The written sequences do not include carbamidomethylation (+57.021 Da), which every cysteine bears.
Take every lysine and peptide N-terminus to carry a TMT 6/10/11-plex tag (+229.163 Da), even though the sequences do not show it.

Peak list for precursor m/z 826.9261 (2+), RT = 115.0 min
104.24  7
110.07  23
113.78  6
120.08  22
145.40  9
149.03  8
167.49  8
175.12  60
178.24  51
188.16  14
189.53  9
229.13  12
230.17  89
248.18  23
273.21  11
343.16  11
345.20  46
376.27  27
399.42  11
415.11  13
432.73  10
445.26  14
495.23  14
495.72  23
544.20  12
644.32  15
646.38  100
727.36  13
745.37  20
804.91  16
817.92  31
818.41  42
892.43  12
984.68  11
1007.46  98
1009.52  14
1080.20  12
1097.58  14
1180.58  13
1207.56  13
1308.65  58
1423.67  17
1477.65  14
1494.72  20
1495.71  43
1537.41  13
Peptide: DGAGNTFDLSSLAR
Probability correct: 0.99
Close rivals: none
Formula: C67[13C]4H114N19[15N]O25
Monoisotopic mass: 1651.8369 Da
Error: +0.5 ppm
Bond coverage: 7 of 13
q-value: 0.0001
From protein: Insulin like growth factor 2 receptor (IGF2R, A0ABI7ZK70)
Residues: 1377-1390
Taxon: Felis catus
Residues the ladder does not order: G2-A3, G4-N5, L9-A13
Assignments:
F immonium 120.08
y1 175.12
y2-NH3 229.13
cleaved tag 230.17
b1 345.20
a3 445.26
b5 644.32
y6 646.38
b6-H2O 727.36
b6 745.37
parent-H2O^2+ 817.92
parent-NH3^2+ 818.41
b7 892.43
b8 1007.46
y9 1009.52
y11 1180.58
y13 1308.65

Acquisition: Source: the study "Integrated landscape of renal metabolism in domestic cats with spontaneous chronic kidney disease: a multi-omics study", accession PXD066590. Source species: Felis catus. Sample conditions: material: kidney cortex. Enzyme: trypsin. What were the spectra measured on? Orbitrap Fusion Lumos.